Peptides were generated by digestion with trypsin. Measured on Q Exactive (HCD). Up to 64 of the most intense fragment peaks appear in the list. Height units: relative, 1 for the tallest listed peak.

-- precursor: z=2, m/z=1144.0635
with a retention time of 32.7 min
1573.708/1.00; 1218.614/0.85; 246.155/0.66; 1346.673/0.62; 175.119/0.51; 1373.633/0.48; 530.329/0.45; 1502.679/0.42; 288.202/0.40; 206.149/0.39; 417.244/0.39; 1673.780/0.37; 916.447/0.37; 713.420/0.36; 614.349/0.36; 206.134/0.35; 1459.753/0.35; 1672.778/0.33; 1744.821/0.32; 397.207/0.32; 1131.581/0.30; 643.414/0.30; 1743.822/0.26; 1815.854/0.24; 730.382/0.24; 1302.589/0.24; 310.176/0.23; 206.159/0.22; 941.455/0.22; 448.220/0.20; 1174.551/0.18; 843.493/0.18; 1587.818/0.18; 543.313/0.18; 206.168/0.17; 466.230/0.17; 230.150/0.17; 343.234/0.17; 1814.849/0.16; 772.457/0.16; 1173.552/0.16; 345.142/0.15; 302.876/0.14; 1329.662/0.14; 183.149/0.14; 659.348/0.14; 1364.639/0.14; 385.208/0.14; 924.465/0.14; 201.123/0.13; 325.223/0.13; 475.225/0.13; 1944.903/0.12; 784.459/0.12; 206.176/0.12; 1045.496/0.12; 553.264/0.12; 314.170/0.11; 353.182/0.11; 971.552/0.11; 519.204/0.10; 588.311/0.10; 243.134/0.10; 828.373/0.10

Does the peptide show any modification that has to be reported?
Yes. Mods: cyclisation to pyroglutamate on the N-terminus and carbamidomethylation on C12.

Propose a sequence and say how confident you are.
(pyro)-QVVSSSEQLQSC(cam)QAEIIELR, 0.99

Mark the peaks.
y1 at 175.119; y2 at 288.202; b3 at 310.176; internal-AEI at 314.170; internal-SEQ at 345.142; b4 at 397.207; y3 at 417.244; b5-H2O at 466.230; y4 at 530.329; b6-H2O at 553.264; y5 at 643.414; y12 2+ at 730.382; y6 at 772.457; b8 at 828.373; y7 at 843.493; b9 at 941.455; y8 at 971.552; y9 at 1131.581; y10 at 1218.614; y11 at 1346.673; y12 at 1459.753; y13 at 1587.818

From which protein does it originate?
Keratin, type I cuticular Ha1 (Krt31, Q61765), residues 257 to 276; number of other genes with the same peptide: 3.

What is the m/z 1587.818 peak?
The m/z 1587.818 peak is y13, meaning the last 13 residues (QLQSCQAEIIELR), charge 1+.